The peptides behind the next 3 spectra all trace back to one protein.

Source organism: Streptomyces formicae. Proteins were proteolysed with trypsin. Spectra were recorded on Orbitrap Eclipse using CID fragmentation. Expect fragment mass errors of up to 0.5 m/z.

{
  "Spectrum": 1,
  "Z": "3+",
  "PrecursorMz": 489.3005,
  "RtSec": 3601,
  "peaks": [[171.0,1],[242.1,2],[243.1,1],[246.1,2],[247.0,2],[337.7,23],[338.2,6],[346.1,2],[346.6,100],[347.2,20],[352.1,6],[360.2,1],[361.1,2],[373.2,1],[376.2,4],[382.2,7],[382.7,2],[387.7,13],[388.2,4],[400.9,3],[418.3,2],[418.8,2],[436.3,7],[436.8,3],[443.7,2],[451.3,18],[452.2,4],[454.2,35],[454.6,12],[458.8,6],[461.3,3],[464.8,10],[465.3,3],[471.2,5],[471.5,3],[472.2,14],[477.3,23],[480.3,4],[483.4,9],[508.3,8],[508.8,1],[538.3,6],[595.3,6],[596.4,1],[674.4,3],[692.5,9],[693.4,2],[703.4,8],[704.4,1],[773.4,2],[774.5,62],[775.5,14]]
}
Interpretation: [TMTpro]-VALDAPGSK[TMTpro]
Confidence in the match: very high
Peak labels: 451.3: y1 | 538.3: y2 | 595.3: y3 | 692.5: y4 | 346.6: y4++ | 382.2: y5++ | 703.4: b4 | 774.5: b5 | 387.7: b5++ | 436.3: b6++ | 464.8: b7++ | 508.3: b8++ | 674.4: y4-H2O | 337.7: y4-H2O++ | 376.2: a1 | 483.4: precursor-H2O+++ | 452.2: y1 isotope | 596.4: y3 isotope | 693.4: y4 isotope | 704.4: b4 isotope | 775.5: b5 isotope

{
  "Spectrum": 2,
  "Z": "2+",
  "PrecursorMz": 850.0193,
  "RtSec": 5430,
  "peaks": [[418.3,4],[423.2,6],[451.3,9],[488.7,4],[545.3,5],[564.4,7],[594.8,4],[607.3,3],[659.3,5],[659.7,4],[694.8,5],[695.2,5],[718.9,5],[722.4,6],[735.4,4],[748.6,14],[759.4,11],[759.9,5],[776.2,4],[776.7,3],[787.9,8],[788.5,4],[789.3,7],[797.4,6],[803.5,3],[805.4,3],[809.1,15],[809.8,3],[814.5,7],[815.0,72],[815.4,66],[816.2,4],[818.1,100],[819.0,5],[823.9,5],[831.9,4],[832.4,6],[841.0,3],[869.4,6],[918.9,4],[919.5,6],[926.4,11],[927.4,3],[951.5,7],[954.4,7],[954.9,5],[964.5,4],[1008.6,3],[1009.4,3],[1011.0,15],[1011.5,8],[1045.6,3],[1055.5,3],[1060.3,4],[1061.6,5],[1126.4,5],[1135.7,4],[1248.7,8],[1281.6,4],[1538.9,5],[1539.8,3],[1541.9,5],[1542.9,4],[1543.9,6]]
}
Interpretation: [TMTpro]-LM[Oxidation]GITDALLK[TMTpro]
Confidence in the match: very high
Peak labels: 451.3: y1 | 564.4: y2 | 748.6: y4 | 1281.6: y9 | 418.3: b1 | 735.4: b4 | 951.5: b6 | 1135.7: b8 | 1248.7: b9 | 841.0: precursor-H2O++

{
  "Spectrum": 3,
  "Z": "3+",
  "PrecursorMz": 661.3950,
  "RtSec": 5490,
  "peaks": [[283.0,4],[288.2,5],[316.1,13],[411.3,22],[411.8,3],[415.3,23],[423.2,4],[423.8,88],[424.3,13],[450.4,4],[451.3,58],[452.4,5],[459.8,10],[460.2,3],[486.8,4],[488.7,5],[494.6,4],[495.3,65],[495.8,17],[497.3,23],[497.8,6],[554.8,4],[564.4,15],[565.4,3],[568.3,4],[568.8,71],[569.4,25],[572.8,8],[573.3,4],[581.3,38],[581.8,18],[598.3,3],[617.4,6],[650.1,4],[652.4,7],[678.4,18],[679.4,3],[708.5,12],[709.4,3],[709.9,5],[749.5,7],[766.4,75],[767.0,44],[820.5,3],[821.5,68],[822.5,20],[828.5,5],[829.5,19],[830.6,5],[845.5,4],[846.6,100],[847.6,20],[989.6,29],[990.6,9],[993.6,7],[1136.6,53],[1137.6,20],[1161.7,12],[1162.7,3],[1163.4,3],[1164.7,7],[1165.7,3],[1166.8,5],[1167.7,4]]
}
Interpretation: [TMTpro]-FAANLPAFPANLK[TMTpro]
Confidence in the match: very high
Peak labels: 451.3: y1 | 564.4: y2 | 678.4: y3 | 749.5: y4 | 846.6: y5 | 423.8: y5++ | 993.6: y6 | 497.3: y6++ | 1161.7: y8 | 581.3: y8++ | 708.5: b4 | 821.5: b5 | 411.3: b5++ | 459.8: b6++ | 989.6: b7 | 1136.6: b8 | 568.8: b8++ | 617.4: b9++ | 709.9: b11++ | 828.5: y5-H2O | 829.5: y5-NH3 | 424.3: a1 | 495.3: a2 or b7++ | 766.4: b12++ or y12++ | 565.4: y2 isotope | 679.4: y3 isotope | 709.4: b4 isotope | 822.5: b5 isotope | 830.6: y5-NH3 isotope | 847.6: y5 isotope | 990.6: b7 isotope | 1137.6: b8 isotope | 1162.7: y8 isotope

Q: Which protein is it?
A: Enoyl-CoA hydratase [isoleucine degradation] (KY5_7098, A0A291QKS7).

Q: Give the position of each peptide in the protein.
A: VALDAPGSK (129-137), LMGITDALLK (160-169), FAANLPAFPANLK (233-245).

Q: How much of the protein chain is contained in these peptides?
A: The protein has 723 residues and they cover 32 of them (4%).